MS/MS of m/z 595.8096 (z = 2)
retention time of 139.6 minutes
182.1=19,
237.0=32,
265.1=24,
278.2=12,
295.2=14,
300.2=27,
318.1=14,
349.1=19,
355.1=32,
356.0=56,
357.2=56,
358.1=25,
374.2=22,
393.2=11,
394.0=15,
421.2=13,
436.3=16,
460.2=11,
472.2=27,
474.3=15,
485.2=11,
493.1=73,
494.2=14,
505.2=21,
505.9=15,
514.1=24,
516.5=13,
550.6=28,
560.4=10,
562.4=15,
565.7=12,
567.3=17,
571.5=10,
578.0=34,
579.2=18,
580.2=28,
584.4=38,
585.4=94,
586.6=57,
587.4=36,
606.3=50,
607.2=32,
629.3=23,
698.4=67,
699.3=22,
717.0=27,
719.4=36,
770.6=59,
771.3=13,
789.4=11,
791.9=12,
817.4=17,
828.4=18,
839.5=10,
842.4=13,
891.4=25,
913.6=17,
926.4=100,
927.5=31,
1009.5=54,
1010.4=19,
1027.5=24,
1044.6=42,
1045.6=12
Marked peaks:
m/z 278.2: y2
m/z 349.1: y3
m/z 436.3: y4
m/z 493.1: y5
m/z 606.3: y6
m/z 719.4: y7
m/z 891.4: y9
m/z 300.2: b3
m/z 472.2: b5
m/z 585.4: b6
m/z 698.4: b7
m/z 842.4: b9
m/z 913.6: b10
m/z 1044.6: b11
m/z 817.4: y8-NH3
m/z 567.3: b6-H2O
m/z 494.2: y5 13C
m/z 699.3: b7 13C
m/z 1045.6: b11 13C
Peptide: SVLGDILGSAMQ - very high
Mods: none
Precursor error: +2.8 ppm
Intensity explained: 34%
Peptide ends: one end was not made by the enzyme
Stretches of unproven order: S1-L3, G4-D5

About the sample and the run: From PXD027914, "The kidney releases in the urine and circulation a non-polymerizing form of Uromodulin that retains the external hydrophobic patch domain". The sample was taken from Homo sapiens. The sample: method: Orbitrap Fusion Lumos, chymotrypsin digest, CID. Cleavage enzyme: chymotrypsin. Fragmentation was carried out by CID. The fragment scans are low resolution (about ±0.5 m/z).